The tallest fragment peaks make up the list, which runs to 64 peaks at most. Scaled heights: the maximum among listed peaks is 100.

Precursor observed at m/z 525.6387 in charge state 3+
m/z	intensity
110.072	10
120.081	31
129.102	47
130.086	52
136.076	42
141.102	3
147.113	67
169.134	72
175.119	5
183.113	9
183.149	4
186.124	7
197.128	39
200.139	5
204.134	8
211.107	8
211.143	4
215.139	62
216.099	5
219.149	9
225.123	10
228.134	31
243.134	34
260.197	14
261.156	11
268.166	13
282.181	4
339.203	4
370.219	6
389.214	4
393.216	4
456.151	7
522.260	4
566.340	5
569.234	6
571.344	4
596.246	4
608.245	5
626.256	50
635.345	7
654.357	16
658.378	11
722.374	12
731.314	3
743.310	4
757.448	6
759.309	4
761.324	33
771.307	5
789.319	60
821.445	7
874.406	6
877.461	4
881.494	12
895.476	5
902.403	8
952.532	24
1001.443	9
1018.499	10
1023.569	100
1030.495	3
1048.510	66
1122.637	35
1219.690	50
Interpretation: ELLPVAAARPPAGAGGK
Estimated probability: 99%
Mods: none | Calculated mass: 1573.8940 Da | Precursor mass error: +0.2 ppm | Share of listed intensity explained: 57% | Organism: Spodoptera frugiperda | Order not shown by the fragments: E1-L2, A8-R9, P10-A12, G13-A14
Peaks accounted for: y1 at 147.113, y2 at 204.134, y3 at 261.156, y5 at 389.214, y8 at 654.357, y10 at 881.494, y11 at 952.532, y12 at 1023.569, y13 at 1122.637, y14 at 1219.690, b2 at 243.134, y1-H2O at 129.102, y1-NH3 at 130.086, y2-H2O at 186.124, y15-NH3(2+) at 658.378, b2-H2O at 225.123, a2 at 215.139, PV-CO internal at 169.134, LP-CO internal at 183.149, PV internal at 197.128, LP internal at 211.143, PVA internal at 268.166, PVAA internal at 339.203, AAAR internal at 370.219, PVAAAR internal at 566.340

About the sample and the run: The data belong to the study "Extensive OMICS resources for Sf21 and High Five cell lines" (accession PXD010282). The study covers Spodoptera frugiperda and Trichoplusia ni. Sample conditions: strain: Sf21; material: cells; extract: tryptic peptides, high pH reversed-phase prefractionated; method: MaxQuant Andromeda peak list, HCD FTMS. Digestion was done with trypsin. Where isotope peaks gave a fragment's charge, it was converted to its singly charged m/z.